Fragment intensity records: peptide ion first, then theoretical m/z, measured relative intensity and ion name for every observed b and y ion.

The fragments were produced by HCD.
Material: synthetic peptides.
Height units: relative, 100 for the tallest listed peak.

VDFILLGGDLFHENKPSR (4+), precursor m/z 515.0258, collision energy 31
201.1187	2	y5+++
215.1026	11	b2
359.2037	8	y3
362.1711	16	b3
376.5367	2	y9+++
433.8862	5	y11+++
434.2252	6	y7++
452.8933	11	y12+++
475.2551	8	b4
490.5880	6	y13+++
507.7594	8	y8++
528.2827	2	y14+++
564.3015	7	y9++
588.3392	7	b5
601.3416	3	y5
621.8149	7	y10++
650.3256	14	y11++
678.8364	100	y12++
730.3842	4	y6
735.3784	41	y13++
791.9205	28	y14++
848.4625	3	y15++
867.4431	6	y7

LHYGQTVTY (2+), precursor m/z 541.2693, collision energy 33
182.0812	82	y1
251.1503	39	b2
283.1288	100	y2
300.1505	1	b5++
350.6743	4	b6++
382.1973	1	y3
400.2085	1	b7++
414.2136	24	b3
450.7323	8	b8++
471.2350	6	b4
599.2936	19	b5
668.3250	4	y6
700.3413	40	b6
799.4097	22	b7
900.4574	6	b8
968.4472	1	y8

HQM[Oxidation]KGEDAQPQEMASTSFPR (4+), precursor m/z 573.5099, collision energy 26
272.1717	9	y2
304.1635	3	y5++
347.6796	3	y6++
364.1632	4	b6++
419.2401	17	y3
422.8559	13	b11+++
457.1953	4	b8++
465.8701	35	b12+++
506.2722	31	y4
521.2245	59	b9++
541.2551	3	b4
569.7509	22	b10++
607.3198	23	y5
633.7802	25	b11++
694.3519	57	y6
698.3015	100	b12++
763.8218	27	b13++
765.3890	44	y7
799.3403	10	b14++
896.4294	12	y8
1025.4720	12	y9
1041.4418	11	b9

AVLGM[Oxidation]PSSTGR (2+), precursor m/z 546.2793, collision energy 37
171.1128	26	b2
175.1190	4	y1
232.1404	2	y2
284.1969	2	b3
302.6561	7	y6++
333.1881	2	y3
341.2183	6	b4
376.1738	4	y7++
420.2201	4	y4
461.2266	1	y9++
488.2537	1	b5
507.2521	6	y5
604.3049	100	y6
751.3403	4	y7
808.3618	16	y8
921.4459	7	y9

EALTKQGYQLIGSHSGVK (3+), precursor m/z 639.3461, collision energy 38
147.1128	12	y1
201.0870	26	b2
303.2027	8	y3
314.1711	6	b3
336.1772	4	y7++
390.2347	31	y4
392.7192	6	y8++
415.2187	4	b4
527.2936	17	y5
614.3256	14	y6
671.3471	100	y7
728.3937	2	b7
751.4097	9	y14++
784.4312	51	y8
891.4570	6	b8
897.5153	25	y9
1019.5156	6	b9
1025.5739	4	y10
1245.6586	6	y12
1245.6837	6	b11
1373.7172	1	y13

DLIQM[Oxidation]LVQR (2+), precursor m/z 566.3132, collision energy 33
175.1190	22	y1
229.1183	54	b2
303.1775	32	y2
331.6863	1	y5++
342.2024	9	b3
395.7156	18	y6++
402.2459	28	y3
452.2577	16	y7++
470.2609	4	b4
508.7997	2	y8++
515.3300	35	y4
617.2963	4	b5
662.3654	69	y5
730.3804	3	b6
790.4240	100	y6
829.4488	1	b7
903.5081	32	y7
1016.5921	2	y8